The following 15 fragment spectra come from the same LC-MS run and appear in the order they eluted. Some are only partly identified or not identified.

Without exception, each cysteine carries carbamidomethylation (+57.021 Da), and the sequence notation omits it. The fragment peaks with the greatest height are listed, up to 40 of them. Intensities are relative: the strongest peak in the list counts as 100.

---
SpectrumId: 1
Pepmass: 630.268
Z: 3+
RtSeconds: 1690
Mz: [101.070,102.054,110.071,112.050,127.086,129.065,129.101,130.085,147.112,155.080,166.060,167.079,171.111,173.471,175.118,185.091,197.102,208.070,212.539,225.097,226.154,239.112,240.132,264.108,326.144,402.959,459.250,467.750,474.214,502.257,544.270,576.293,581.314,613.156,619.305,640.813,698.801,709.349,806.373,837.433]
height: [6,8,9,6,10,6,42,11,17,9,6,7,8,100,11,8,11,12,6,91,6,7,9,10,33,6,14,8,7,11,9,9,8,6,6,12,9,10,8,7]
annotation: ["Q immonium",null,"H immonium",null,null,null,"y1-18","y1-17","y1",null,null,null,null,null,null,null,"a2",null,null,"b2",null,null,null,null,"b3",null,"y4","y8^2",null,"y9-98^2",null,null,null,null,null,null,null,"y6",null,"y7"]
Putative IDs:
  SHTPS[Phospho]PTS[Phospho]PKSYPSQK (80%)
  SHTPSPT[Phospho]S[Phospho]PKSYPSQK (10%)
Protein match: Adenylyl cyclase-associated protein 2 (CAP2, P40123) | Species: Homo sapiens

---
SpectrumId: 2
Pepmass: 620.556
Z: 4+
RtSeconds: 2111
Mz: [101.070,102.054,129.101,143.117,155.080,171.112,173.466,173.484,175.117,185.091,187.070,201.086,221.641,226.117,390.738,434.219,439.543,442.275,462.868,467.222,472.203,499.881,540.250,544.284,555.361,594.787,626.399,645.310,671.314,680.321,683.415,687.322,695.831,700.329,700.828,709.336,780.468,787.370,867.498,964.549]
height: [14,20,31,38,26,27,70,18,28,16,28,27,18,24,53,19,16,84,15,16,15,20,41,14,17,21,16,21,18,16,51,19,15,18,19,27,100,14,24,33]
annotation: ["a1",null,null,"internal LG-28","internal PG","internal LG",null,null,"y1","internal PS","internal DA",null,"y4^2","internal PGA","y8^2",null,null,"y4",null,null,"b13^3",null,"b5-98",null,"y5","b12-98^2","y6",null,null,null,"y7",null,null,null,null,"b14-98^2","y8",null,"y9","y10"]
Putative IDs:
  QRDAS[Phospho]PGRGSHGQTPSPGALPLGR (80%)

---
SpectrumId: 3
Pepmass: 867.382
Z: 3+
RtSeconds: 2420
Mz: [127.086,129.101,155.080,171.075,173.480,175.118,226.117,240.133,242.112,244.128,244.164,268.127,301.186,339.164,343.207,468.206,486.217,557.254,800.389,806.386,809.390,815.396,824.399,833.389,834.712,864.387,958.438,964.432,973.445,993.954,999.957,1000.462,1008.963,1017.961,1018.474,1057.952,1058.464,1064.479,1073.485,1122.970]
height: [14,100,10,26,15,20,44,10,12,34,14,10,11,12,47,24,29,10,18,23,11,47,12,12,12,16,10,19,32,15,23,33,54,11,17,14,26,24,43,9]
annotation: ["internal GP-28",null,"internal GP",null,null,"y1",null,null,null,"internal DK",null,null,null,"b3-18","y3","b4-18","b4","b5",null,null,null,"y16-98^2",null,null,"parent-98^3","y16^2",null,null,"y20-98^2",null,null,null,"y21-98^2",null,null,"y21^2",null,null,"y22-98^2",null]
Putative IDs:
  [Acetyl]-ADKEAGGSDGPRETAPTSAYSS[Phospho]PAR (60%)
  [Acetyl]-ADKEAGGSDGPRETAPTSAYS[Phospho]SPAR (15%)
  [Acetyl]-ADKEAGGSDGPRETAPTS[Phospho]AYSSPAR (10%)
Protein match: Heat shock 70 kDa protein 12A (HSPA12A, O43301) | Species: Homo sapiens

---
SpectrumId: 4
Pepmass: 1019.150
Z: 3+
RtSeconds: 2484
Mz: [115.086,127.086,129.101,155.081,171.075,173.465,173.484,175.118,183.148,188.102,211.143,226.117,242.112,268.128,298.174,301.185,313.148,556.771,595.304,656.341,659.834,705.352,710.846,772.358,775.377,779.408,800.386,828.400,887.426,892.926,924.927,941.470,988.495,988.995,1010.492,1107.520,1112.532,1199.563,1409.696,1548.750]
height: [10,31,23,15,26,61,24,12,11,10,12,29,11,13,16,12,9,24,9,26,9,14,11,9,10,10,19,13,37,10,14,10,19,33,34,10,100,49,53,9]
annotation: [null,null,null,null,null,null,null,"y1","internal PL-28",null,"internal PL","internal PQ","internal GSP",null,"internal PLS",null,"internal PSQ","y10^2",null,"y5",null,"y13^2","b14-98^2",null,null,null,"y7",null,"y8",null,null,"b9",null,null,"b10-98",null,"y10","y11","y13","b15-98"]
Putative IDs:
  SGSPSQQRLS[Phospho]PQGQQPLSPQSGSPQQQR (85%)
Modifications: phosphorylation on S10 | Chemical formula: C121H200N43O48P | Intensity explained: 57% | Bond coverage: 8 of 27 | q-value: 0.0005 | Protein match: Synapsin-3 (SYN3, O14994) | Species: Homo sapiens | Residues the ladder does not order: S1-L9, S10-Q15, P16-L17, P19-Q20, G22-S23, P24-Q27

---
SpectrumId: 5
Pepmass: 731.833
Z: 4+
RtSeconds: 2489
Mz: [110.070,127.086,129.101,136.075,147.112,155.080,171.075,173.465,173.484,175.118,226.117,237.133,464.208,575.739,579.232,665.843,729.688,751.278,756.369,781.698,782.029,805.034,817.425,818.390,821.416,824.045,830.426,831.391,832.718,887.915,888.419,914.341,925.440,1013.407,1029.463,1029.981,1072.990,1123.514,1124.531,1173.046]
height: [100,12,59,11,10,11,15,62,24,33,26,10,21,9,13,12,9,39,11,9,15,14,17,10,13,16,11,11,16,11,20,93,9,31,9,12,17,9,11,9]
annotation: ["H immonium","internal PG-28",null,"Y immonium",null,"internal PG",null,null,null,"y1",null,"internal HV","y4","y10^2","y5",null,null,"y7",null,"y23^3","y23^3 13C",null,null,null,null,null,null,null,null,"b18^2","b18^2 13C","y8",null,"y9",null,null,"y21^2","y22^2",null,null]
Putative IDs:
  ANKTS[Phospho]PTSGEGARPGGIIHVYGDDSSDR (75%)
  ANKT[Phospho]SPTSGEGARPGGIIHVYGDDSSDR (15%)
Protein match: C-Jun-amino-terminal kinase-interacting protein 3 (MAPK8IP3, Q9UPT6) | Species: Homo sapiens

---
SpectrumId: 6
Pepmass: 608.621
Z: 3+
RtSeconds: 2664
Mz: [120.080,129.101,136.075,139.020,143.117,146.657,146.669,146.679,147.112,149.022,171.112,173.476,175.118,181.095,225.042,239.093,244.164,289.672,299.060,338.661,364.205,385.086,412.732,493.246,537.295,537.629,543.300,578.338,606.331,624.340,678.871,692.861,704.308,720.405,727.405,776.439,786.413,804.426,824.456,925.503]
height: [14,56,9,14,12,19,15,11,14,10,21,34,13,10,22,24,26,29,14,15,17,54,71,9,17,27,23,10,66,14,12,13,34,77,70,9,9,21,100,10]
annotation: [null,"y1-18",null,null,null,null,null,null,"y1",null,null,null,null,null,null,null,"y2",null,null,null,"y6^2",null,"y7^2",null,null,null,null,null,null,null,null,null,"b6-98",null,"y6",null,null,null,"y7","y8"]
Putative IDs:
  S[Phospho]RTPS[Phospho]LPTPPTREPK (25%)
  S[Phospho]RT[Phospho]PSLPTPPTREPK (20%)
  SRT[Phospho]PS[Phospho]LPTPPTREPK (15%)
  S[Phospho]RTPSLPT[Phospho]PPTREPK (10%)

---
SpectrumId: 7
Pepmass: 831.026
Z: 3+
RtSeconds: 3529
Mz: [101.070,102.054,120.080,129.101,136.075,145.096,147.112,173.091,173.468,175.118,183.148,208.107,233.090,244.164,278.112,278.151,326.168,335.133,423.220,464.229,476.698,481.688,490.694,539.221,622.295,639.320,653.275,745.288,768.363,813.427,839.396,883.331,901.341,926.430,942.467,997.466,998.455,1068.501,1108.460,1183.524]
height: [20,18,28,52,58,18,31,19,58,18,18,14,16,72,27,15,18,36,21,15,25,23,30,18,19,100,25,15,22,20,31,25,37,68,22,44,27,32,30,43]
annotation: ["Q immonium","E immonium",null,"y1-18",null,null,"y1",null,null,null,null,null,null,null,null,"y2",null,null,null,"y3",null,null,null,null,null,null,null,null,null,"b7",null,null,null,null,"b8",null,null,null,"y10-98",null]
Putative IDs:
  KIAELEEEQSQGSTTNS[Phospho]DWMK (35%)
  KIAELEEEQSQGSTT[Phospho]NSDWMK (25%)
  KIAELEEEQSQGS[Phospho]TTNSDWMK (15%)
  KIAELEEEQSQGST[Phospho]TNSDWMK (15%)
Protein match: Microtubule-associated protein 1B (MAP1B, P46821) | Species: Homo sapiens

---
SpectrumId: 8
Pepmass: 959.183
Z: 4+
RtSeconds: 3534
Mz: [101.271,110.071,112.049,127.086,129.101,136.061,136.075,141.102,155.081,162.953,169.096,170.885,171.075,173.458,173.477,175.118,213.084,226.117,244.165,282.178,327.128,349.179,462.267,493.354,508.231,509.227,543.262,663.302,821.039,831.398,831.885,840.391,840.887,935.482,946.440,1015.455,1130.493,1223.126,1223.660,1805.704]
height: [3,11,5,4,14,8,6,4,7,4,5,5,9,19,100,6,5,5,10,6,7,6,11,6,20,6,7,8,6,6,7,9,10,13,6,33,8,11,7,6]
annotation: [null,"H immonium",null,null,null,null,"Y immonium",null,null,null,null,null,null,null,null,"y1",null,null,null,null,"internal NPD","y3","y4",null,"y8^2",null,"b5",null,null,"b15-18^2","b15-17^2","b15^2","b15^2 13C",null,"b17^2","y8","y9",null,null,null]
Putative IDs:
  HGGYKPSDEHKTDLNPDNLQGGDDLDPNY[Phospho]VLSSR (60%)

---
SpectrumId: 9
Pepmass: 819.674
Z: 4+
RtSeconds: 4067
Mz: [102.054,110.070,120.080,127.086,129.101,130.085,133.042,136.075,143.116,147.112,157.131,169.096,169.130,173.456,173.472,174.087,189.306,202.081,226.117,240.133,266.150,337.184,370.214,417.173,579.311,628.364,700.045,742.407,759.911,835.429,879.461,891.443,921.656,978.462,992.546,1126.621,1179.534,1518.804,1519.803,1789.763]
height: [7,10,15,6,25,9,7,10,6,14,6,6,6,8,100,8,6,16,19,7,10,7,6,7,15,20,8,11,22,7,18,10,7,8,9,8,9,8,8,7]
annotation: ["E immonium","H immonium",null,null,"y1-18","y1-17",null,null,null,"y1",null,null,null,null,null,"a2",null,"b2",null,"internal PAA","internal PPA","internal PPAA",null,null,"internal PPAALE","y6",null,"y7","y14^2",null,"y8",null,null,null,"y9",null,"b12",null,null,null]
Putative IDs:
  NSAAATS[Phospho]PKGTLPPAALEPQTTVIHNPVDGIK (70%)
  NSAAATSPKGT[Phospho]LPPAALEPQTTVIHNPVDGIK (10%)
  NSAAAT[Phospho]SPKGTLPPAALEPQTTVIHNPVDGIK (10%)
Protein match: Calcium/calmodulin-dependent protein kinase type II subunit beta (CAMK2B, Q13554) | Species: Homo sapiens

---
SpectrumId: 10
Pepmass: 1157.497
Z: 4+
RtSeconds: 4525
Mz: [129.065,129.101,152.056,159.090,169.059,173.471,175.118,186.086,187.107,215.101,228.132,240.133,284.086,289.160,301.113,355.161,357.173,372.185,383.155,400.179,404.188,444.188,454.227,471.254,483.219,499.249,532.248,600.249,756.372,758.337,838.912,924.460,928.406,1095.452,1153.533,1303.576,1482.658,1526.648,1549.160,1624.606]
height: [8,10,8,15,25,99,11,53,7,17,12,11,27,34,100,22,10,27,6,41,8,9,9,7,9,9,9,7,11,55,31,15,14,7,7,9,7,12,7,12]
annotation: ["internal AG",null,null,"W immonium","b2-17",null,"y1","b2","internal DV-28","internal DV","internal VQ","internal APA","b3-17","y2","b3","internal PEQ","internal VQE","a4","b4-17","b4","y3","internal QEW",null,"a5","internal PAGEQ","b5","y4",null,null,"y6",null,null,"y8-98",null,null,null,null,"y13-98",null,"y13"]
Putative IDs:
  GQDVVQEWQETS[Phospho]PTREEPAGEQKELAPAWEDTS[Phospho]PEQDNR (70%)
  GQDVVQEWQET[Phospho]SPTREEPAGEQKELAPAWEDTS[Phospho]PEQDNR (10%)
  GQDVVQEWQETSPT[Phospho]REEPAGEQKELAPAWEDTS[Phospho]PEQDNR (5%)
Protein match: Microtubule-associated protein 1A (MAP1A, P78559) | Species: Homo sapiens

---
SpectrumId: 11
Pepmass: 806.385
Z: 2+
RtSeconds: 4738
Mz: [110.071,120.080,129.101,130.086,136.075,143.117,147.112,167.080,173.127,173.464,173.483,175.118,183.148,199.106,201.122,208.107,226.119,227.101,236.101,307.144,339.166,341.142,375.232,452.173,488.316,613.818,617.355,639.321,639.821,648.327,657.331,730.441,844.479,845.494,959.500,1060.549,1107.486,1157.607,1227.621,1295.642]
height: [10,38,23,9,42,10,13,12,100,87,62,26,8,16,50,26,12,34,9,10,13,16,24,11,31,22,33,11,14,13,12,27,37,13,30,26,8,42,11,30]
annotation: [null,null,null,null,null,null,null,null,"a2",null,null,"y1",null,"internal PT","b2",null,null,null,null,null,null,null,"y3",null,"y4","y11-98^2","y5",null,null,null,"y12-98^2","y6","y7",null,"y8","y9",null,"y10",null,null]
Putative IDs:
  SLSS[Phospho]PTDNLELSLR (98%)
Modifications: phosphorylation on S4 | Chemical formula: C64H111N18O28P | Intensity explained: 47% | Bond coverage: 10 of 13 | Protein match: ARF GTPase-activating protein GIT1 (GIT1, Q9Y2X7) | Species: Homo sapiens | Residues the ladder does not order: S1-L2, S3-S4, S12-L13

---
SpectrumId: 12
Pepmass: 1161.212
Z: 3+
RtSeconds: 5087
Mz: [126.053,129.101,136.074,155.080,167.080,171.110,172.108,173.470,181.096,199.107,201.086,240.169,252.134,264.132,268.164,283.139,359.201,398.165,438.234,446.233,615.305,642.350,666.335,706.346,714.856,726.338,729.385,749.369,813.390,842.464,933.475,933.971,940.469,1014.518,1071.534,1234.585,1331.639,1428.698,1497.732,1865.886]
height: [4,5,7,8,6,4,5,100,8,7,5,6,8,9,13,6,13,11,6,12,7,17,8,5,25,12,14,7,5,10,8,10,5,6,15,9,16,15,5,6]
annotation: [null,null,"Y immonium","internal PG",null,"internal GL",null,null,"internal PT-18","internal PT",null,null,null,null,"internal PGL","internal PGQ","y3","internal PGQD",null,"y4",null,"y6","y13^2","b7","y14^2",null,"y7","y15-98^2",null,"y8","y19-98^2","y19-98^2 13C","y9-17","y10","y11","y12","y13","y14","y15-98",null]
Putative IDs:
  SSPGLYTSPGQDSLQPTAVS[Phospho]PPYGGDISPVSPSR (85%)
Modifications: phosphorylation on S20 | Chemical formula: C148H230N39O56P | Intensity explained: 59% | Bond coverage: 11 of 33 | Protein match: Synaptopodin (SYNPO, Q8N3V7) | Species: Homo sapiens | Residues the ladder does not order: S1-T7, S8-S20, G25-D26, P29-V30, P32-R34

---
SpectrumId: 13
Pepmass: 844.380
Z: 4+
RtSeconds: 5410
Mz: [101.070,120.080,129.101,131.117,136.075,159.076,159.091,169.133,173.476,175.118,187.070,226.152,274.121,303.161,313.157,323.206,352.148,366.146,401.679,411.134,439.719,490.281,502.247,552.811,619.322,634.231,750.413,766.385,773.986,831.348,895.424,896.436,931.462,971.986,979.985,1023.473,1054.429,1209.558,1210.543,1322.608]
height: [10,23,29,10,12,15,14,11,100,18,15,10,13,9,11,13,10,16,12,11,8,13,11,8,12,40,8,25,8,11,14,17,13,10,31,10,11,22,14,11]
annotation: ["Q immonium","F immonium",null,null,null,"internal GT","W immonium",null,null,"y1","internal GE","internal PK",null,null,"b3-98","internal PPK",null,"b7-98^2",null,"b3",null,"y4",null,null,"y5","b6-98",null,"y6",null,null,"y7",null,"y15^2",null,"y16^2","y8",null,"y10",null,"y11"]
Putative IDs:
  SRS[Phospho]PGS[Phospho]PVGEGTGSPPKWQIGEQEFEALMR (55%)
  S[Phospho]RSPGS[Phospho]PVGEGTGSPPKWQIGEQEFEALMR (25%)
  SRS[Phospho]PGSPVGEGTGS[Phospho]PPKWQIGEQEFEALMR (5%)
Protein match: Alpha-adducin (ADD1, P35611) | Species: Homo sapiens

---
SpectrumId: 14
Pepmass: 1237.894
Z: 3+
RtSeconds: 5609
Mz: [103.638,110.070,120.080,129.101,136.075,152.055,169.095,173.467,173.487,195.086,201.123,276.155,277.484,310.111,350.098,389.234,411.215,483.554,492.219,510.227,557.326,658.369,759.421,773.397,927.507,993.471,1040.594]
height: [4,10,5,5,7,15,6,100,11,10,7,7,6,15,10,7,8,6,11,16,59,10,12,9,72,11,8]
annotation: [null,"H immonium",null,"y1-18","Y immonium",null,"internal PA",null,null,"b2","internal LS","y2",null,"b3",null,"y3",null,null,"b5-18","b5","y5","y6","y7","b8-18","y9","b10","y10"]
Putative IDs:
  GHDLSPLASDILTNTS[Phospho]GSMDEGDDYLPATTPALEK (20%)
  GHDLSPLASDILTNTSGS[Phospho]MDEGDDYLPATTPALEK (20%)
  GHDLSPLAS[Phospho]DILTNTSGSMDEGDDYLPATTPALEK (15%)
  GHDLSPLASDILT[Phospho]NTSGSMDEGDDYLPATTPALEK (10%)

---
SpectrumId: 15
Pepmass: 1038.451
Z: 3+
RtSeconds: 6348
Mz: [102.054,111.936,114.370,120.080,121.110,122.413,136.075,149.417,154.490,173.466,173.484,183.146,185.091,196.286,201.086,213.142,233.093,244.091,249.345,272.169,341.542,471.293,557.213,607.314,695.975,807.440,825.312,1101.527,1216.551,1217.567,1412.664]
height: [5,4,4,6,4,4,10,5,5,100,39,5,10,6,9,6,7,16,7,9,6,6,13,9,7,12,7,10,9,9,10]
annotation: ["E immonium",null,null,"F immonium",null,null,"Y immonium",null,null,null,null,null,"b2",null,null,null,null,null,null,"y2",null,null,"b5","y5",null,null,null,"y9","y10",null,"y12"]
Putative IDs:
  [Acetyl]-AAENEASQESALGAYS[Phospho]PVDYMSITSFPR (40%)
  [Acetyl]-AAENEASQESALGAY[Phospho]SPVDYMSITSFPR (30%)
  [Acetyl]-AAENEAS[Phospho]QESALGAYSPVDYMSITSFPR (10%)
  [Acetyl]-AAENEASQES[Phospho]ALGAYSPVDYMSITSFPR (10%)
Protein match: Glutathione hydrolase 7 (GGT7, Q9UJ14) | Species: Homo sapiens

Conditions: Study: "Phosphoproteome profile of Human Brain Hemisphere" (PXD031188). The analysed material came from Homo sapiens. Sample details: material: brain, frontal cortex; hemisphere: right; extract: TiO2 phosphopeptide enrichment. Protein cleavage by trypsin. Mass spectrometer Orbitrap Fusion, fragmentation HCD.